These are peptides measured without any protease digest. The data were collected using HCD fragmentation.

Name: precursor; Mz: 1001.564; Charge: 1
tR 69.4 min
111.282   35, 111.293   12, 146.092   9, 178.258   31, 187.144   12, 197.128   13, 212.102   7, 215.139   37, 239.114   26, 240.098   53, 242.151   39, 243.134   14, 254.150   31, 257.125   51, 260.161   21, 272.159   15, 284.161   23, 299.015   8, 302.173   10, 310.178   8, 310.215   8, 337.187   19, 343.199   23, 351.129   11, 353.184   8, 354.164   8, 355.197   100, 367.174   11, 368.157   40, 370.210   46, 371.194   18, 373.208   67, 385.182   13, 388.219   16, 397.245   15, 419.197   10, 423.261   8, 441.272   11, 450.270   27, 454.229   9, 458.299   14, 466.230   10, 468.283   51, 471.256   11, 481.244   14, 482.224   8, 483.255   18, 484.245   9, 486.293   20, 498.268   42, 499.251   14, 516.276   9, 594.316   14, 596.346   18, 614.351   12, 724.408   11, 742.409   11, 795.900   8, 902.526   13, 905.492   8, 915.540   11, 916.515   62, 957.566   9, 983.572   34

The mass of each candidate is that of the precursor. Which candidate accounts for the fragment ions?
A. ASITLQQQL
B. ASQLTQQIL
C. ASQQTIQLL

(A)
The number of matched b and y ions is 8 for A, 0 for B and 0 for C.

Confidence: firm, 99%
Peak labels:
mz,ion
260.161,y2
388.219,y3
516.276,y4
272.159,b3
373.208,b4
486.293,b5
614.351,b6
742.409,b7
242.151,y2-H2O
370.210,y3-H2O
498.268,y4-H2O
499.251,y4-NH3
355.197,b4-H2O
468.283,b5-H2O
596.346,b6-H2O
458.299,a5
284.161,int(SIT-H2O)
302.173,int(SIT)
343.199,int(TLQ)
385.182,int(QQQ)
471.256,int(TLQQ)